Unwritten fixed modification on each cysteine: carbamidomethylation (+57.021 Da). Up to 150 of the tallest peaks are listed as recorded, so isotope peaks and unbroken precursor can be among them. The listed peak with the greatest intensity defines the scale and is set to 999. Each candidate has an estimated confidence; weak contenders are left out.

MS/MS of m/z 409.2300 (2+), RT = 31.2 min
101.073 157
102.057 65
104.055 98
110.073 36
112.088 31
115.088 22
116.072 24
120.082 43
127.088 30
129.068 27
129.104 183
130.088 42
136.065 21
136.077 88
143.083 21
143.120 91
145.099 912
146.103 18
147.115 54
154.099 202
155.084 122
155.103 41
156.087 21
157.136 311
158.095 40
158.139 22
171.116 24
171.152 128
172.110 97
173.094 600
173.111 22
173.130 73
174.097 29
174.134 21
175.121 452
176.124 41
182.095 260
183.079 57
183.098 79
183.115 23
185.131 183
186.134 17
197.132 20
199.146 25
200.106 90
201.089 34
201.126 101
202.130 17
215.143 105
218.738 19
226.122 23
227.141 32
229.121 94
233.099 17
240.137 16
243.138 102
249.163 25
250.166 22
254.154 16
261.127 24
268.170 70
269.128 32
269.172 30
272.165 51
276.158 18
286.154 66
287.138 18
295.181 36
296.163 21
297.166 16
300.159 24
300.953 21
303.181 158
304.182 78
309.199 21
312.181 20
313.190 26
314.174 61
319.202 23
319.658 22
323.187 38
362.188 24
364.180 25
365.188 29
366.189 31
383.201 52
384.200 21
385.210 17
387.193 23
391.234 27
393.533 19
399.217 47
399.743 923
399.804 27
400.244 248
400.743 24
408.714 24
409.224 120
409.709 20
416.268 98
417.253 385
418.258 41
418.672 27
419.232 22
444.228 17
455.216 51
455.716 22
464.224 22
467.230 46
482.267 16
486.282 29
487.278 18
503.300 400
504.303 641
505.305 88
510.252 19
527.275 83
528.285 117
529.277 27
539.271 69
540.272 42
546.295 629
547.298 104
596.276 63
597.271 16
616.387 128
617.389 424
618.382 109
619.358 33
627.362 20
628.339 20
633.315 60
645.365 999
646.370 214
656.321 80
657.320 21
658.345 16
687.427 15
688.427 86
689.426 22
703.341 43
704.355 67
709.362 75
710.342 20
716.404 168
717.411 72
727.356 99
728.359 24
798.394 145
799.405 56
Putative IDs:
  TAVELER [98%]
Mods: none
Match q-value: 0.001
Stretches of unproven order: L5-E6
Peak annotations: 645.365 -> y5 | 145.099 -> a2 | 546.295 -> y4 | 173.094 -> b2 | 175.121 -> y1 | 417.253 -> y3 | 646.370 -> y5 M+1 | 716.404 -> y6 | 155.084 -> b2-H2O | 528.285 -> y4-H2O | 547.298 -> y4 M+1 | 717.411 -> y6 M+1 | 286.154 -> y2-H2O | 102.057 -> immonium E | 383.201 -> b4-H2O | 272.165 -> b3 | 176.124 -> y1 M+1 | 418.258 -> y3 M+1 | 158.095 -> y1-NH3 | 323.187 -> y5²⁺ | 112.088 -> immonium R-NH3 | 174.097 -> b2 M+1 | 300.159 -> internal-AVE | 156.087 -> b2-H2O M+1 | 628.339 -> y5-NH3 | 146.103 -> a2 M+1 | 287.138 -> y2-NH3 | 254.154 -> b3-H2O
Apparently also in the isolation window: QAISIQR, 2+, precursor 408.25. Ions: 200.106 -> b2 | 303.181 -> y2 | 313.190 -> b3 | 416.268 -> y3 | 503.300 -> y4 | 616.387 -> y5 | 687.427 -> y6

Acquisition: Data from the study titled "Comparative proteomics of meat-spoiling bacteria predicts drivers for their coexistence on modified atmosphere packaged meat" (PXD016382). Sample details: material: bacterial cells; medium: meat simulation medium; time: exponential growth phase. Proteins were cut into peptides with trypsin. The peptide ions were fragmented by HCD; the mass spectrometer was Q Exactive HF-X.